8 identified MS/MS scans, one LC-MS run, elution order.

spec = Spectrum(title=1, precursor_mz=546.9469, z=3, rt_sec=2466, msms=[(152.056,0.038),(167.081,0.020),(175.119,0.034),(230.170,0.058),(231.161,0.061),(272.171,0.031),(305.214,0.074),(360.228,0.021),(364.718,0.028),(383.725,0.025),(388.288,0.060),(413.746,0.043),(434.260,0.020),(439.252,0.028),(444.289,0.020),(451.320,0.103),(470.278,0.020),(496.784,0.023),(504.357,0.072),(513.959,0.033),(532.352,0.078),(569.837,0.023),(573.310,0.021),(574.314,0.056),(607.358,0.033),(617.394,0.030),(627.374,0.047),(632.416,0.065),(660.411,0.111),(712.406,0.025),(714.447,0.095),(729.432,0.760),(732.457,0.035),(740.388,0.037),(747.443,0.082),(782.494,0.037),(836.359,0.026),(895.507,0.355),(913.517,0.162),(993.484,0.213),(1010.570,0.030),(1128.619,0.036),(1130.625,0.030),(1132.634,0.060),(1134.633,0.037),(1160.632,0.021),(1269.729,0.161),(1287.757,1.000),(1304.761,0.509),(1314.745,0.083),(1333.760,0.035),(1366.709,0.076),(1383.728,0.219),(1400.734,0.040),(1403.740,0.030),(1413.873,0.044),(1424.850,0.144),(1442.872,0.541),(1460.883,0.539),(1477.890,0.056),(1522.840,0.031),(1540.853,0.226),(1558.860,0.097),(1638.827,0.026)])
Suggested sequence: (tmtpro)-RAQS(ph)PS(ph)PK(tmtpro)
Estimated confidence: almost certain
Runners-up: -
Fragment assignments: 451.32 = y1; 231.16 = b1(2+); 532.35 = b2; 660.41 = b3; 617.39 = y3-H3PO4; 714.45 = y4-H3PO4; 729.43 = b4-H3PO4; 413.75 = b5-H3PO4(2+); 993.48 = b6-H3PO4; 504.36 = a2; 632.42 = a3; 1638.83 = prec; 305.21 = whole tag

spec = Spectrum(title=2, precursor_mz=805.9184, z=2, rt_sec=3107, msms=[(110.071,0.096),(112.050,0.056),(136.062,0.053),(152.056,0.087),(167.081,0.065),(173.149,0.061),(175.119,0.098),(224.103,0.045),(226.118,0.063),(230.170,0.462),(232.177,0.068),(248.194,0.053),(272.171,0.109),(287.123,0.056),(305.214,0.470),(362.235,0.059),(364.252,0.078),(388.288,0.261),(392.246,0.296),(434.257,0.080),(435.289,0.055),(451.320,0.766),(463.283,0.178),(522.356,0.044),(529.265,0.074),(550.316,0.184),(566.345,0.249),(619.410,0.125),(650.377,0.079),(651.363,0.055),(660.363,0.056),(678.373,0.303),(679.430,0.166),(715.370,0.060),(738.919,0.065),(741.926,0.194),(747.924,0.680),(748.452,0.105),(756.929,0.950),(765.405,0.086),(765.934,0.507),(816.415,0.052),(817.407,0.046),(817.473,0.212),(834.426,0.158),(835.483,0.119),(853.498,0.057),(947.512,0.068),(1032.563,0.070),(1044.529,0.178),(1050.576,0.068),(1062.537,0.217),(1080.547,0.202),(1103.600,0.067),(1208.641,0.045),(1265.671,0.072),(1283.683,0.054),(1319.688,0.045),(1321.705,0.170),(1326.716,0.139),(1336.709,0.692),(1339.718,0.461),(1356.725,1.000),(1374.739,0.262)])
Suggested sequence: (tmtpro)-SASQSS(ph)LDK(tmtpro)
Estimated confidence: almost certain
Runners-up: -
Fragment assignments: 451.32 = y1; 566.35 = y2; 679.43 = y3; 392.25 = b1; 463.28 = b2; 550.32 = b3; 678.37 = b4; 765.41 = b5; 748.45 = y4-H3PO4; 835.48 = y5-H3PO4; 1050.58 = y7-H3PO4; 660.36 = b4-H2O; 834.43 = b6-H3PO4; 947.51 = b7-H3PO4; 1062.54 = b8-H3PO4; 364.25 = a1; 435.29 = a2; 650.38 = a4; 756.93 = prec-H3PO4(2+); 305.21 = whole tag

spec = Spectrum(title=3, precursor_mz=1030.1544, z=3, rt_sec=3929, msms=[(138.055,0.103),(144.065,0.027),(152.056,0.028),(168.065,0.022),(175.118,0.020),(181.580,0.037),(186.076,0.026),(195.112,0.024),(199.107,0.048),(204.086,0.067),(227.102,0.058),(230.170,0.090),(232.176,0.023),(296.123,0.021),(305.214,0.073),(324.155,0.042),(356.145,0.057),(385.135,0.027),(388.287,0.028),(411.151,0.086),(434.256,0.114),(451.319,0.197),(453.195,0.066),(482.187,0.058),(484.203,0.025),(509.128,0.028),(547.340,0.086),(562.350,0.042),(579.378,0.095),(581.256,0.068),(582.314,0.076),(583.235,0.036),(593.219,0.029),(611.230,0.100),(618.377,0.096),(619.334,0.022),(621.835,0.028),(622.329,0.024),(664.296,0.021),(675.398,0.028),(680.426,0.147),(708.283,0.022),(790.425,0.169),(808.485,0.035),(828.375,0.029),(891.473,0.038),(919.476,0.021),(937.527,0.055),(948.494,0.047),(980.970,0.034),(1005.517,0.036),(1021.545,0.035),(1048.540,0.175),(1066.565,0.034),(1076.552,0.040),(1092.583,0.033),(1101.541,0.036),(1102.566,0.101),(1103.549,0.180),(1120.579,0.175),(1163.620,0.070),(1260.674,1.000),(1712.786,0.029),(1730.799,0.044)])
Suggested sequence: (tmtpro)-ELAGDTGTAPES(ph)DAEPPEEQTQK(tmtpro)
Estimated confidence: almost certain
Runners-up: -
Fragment assignments: 451.32 = y1; 579.38 = y2; 680.43 = y3; 808.49 = y4; 937.53 = y5; 1066.57 = y6; 1163.62 = y7; 582.31 = y7(2+); 1260.67 = y8; 434.26 = b1; 547.34 = b2; 618.38 = b3; 675.40 = b4; 790.43 = b5; 891.47 = b6; 948.49 = b7; 1120.58 = b9; 562.35 = y2-NH3; 621.84 = y8-H2O(2+); 622.33 = y8-NH3(2+); 1102.57 = b9-H2O; 1730.80 = b15-H3PO4; 1092.58 = a9; 195.11 = int PP; 199.11 = int PE-CO; 227.10 = int PE; 324.16 = int EPP; 356.15 = int PEE; 453.20 = int EPPE; 484.20 = int PEEQ; 509.13 = int PES(ph)D; 581.26 = int PPEEQ; 305.21 = whole tag

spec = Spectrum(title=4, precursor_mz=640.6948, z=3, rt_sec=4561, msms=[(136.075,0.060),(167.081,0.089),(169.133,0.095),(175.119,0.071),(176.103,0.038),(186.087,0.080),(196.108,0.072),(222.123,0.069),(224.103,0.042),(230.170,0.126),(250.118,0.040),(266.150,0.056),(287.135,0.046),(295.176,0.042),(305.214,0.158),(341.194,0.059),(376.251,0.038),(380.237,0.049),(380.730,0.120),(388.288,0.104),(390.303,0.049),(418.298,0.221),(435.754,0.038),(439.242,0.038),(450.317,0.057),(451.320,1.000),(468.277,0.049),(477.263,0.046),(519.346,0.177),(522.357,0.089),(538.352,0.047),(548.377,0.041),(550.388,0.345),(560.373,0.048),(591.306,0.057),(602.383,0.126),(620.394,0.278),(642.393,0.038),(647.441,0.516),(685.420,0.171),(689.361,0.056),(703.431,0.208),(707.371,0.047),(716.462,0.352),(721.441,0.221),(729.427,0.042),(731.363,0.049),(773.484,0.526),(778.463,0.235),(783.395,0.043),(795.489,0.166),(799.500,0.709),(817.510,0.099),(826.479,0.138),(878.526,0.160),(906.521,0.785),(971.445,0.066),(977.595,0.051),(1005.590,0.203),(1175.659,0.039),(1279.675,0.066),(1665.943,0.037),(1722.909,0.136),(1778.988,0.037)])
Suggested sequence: (tmtpro)-LTTTGQVTS(ph)PVK(tmtpro)
Estimated confidence: almost certain
Runners-up: -
Fragment assignments: 451.32 = y1; 550.39 = y2; 647.44 = y3; 418.30 = b1; 519.35 = b2; 620.39 = b3; 721.44 = b4; 778.46 = b5; 906.52 = b6; 1005.59 = b7; 716.46 = y4-H3PO4; 817.51 = y5-H3PO4; 602.38 = b3-H2O; 703.43 = b4-H2O; 1175.66 = b9-H3PO4; 390.30 = a1; 878.53 = a6; 977.60 = a7; 186.09 = int GQ; 287.14 = int TGQ; 305.21 = whole tag

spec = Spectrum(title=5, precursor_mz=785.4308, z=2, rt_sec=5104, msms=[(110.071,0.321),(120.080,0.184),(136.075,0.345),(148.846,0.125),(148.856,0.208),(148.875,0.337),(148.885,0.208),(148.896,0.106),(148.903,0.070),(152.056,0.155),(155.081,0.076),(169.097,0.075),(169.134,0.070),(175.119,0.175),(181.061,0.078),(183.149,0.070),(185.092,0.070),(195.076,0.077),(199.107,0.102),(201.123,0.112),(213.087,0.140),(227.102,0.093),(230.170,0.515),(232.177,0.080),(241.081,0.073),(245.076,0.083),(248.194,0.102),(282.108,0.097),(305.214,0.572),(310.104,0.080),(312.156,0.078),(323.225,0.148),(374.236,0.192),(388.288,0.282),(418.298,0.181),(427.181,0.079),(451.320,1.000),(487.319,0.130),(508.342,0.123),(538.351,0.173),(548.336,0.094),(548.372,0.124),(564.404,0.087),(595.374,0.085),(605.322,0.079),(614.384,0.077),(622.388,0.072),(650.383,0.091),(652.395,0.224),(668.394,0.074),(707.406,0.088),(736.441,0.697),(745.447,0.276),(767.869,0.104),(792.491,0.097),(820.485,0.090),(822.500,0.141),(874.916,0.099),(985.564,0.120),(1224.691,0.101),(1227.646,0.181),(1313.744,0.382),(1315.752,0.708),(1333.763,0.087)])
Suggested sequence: (tmtpro)-S(ph)LYGLGGSK(tmtpro)
Estimated confidence: almost certain
Runners-up: -
Fragment assignments: 451.32 = y1; 538.35 = y2; 595.37 = y3; 652.40 = y4; 822.50 = y6; 985.56 = y7; 374.24 = y5-H2O(2+); 487.32 = b2-H3PO4; 650.38 = b3-H3PO4; 707.41 = b4-H3PO4; 820.49 = b5-H3PO4; 736.44 = prec-H3PO4(2+); 136.08 = immonium Y; 305.21 = whole tag

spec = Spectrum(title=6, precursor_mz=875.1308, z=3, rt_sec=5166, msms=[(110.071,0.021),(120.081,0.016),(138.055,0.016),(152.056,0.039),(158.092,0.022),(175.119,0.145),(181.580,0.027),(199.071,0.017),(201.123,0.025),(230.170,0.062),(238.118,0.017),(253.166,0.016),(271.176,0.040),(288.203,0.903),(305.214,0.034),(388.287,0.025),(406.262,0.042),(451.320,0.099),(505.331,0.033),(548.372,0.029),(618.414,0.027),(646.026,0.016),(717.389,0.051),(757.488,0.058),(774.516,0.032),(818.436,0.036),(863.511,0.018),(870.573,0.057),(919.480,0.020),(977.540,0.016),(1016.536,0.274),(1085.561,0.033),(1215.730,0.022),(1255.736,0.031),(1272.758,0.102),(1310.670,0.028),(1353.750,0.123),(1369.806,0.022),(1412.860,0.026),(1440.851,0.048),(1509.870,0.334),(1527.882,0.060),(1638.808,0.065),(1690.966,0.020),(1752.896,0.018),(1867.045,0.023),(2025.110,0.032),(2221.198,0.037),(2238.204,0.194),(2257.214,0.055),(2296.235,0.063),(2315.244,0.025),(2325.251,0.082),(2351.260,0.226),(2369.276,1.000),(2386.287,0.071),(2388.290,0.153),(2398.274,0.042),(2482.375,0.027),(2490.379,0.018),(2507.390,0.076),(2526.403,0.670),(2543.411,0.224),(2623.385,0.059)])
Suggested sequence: (tmtpro)-TVIRLPSGSGPAS(ph)PTTGSAVDIR
Estimated confidence: almost certain
Runners-up: -
Fragment assignments: 175.12 = y1; 288.20 = y2; 717.39 = y7; 818.44 = y8; 919.48 = y9; 1016.54 = y10; 406.26 = b1; 505.33 = b2; 618.41 = b3; 774.52 = b4; 1215.73 = b9; 1272.76 = b10; 1369.81 = b11; 1440.85 = b12; 158.09 = y1-NH3; 271.18 = y2-NH3; 1085.56 = y11-H3PO4; 1310.67 = y14-H3PO4; 1638.81 = y18-H3PO4; 757.49 = b4-NH3; 870.57 = b5-NH3; 1255.74 = b10-NH3; 1509.87 = b13-H3PO4; 2238.20 = b21-H3PO4; 1412.86 = a12; 2623.39 = prec; 305.21 = whole tag

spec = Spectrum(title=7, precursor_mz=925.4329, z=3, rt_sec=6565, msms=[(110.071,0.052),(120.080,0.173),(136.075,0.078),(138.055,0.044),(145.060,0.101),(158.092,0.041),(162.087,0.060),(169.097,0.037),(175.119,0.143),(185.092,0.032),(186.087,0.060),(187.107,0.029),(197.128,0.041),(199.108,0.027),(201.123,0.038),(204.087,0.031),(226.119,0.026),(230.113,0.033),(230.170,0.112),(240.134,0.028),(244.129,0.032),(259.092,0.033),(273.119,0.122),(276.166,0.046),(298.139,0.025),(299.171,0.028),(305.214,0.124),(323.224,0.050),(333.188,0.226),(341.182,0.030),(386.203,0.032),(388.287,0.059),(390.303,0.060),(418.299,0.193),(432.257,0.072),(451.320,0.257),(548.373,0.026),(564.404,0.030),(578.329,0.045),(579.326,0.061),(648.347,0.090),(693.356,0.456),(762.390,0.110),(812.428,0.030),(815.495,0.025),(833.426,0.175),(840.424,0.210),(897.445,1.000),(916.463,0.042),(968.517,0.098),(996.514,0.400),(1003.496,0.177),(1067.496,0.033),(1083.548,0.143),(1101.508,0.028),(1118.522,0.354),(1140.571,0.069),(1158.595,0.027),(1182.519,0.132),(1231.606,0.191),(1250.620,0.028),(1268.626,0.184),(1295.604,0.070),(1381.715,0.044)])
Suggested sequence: (tmtpro)-LC(cam)DFGVSGQLIDSM(ox)ANS(ph)FVGTR
Estimated confidence: almost certain
Runners-up: -
Fragment assignments: 175.12 = y1; 276.17 = y2; 333.19 = y3; 432.26 = y4; 579.33 = y5; 418.30 = b1; 578.33 = b2; 693.36 = b3; 840.42 = b4; 897.45 = b5; 996.51 = b6; 1083.55 = b7; 1140.57 = b8; 1268.63 = b9; 1381.72 = b10; 158.09 = y1-NH3; 648.35 = y6-H3PO4; 762.39 = y7-H3PO4; 833.43 = y8-H3PO4; 1067.50 = y10-H3PO4; 1182.52 = y11-H3PO4; 1295.60 = y12-H3PO4; 1250.62 = b9-H2O; 390.30 = a1; 812.43 = a4; 968.52 = a6; 145.06 = int SG; 169.10 = int VS-H2O; 186.09 = int GQ; 187.11 = int VS; 226.12 = int GVS-H2O; 244.13 = int GVS; 273.12 = int SGQ; 299.17 = int GQL; 386.20 = int SGQL; 120.08 = immonium F; 305.21 = whole tag

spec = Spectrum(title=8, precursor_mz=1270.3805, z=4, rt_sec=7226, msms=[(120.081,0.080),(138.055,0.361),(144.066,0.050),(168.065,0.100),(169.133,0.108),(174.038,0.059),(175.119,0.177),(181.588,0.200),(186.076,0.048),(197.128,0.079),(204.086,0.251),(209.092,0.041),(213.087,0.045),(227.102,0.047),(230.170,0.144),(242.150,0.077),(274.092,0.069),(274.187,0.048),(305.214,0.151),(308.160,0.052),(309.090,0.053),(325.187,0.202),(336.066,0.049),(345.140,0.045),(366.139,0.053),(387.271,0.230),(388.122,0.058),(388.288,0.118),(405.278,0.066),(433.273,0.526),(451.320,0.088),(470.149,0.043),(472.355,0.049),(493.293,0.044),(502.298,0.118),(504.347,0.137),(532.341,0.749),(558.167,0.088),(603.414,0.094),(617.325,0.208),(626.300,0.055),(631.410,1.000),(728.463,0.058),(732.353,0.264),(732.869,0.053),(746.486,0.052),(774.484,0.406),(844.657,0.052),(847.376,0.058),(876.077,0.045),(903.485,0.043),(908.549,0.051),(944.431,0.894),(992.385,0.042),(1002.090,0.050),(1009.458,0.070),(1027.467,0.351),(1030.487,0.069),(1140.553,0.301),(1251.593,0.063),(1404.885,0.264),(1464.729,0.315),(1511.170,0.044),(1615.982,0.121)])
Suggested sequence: (tmtpro)-QVVPPFK(tmtpro)PNISGEFGLDNFDSQFTNEPVQLT(ph)PDDDDIVR
Estimated confidence: highly likely
Runners-up: -
Fragment assignments: 175.12 = y1; 274.19 = y2; 387.27 = y3; 502.30 = y4; 617.33 = y5; 732.35 = y6; 847.38 = y7; 944.43 = y8; 1027.47 = y17(2+); 433.27 = b1; 532.34 = b2; 631.41 = b3; 728.46 = b4; 1404.89 = b7; 1615.98 = b9; 908.55 = b11(2+); 1140.55 = y10-H3PO4; 1464.73 = y13-H3PO4; 732.87 = y13-H3PO4(2+); 405.28 = a1; 504.35 = a2; 603.41 = a3; 169.13 = int VP-CO; 197.13 = int VP; 209.09 = int EP-H2O; 213.09 = int PD; 227.10 = int EP; 242.15 = int QL; 325.19 = int PNI; 345.14 = int TNE; 558.17 = int PDDDD; 774.48 = int PPFK(tmtpro); 120.08 = immonium F; 305.21 = whole tag

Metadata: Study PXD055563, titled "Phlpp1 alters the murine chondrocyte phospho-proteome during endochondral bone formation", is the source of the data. Material from Mus musculus was analysed. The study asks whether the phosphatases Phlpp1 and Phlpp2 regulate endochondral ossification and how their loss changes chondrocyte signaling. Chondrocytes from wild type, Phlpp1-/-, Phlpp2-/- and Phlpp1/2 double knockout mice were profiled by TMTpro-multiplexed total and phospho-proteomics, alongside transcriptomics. Conditions of this sample: material: chondrocytes; extract: phosphopeptide enriched (Fe-NTA); fraction: 05. Peptides were produced with trypsin as the protease. Measurements were performed with Orbitrap Fusion Lumos as the instrument.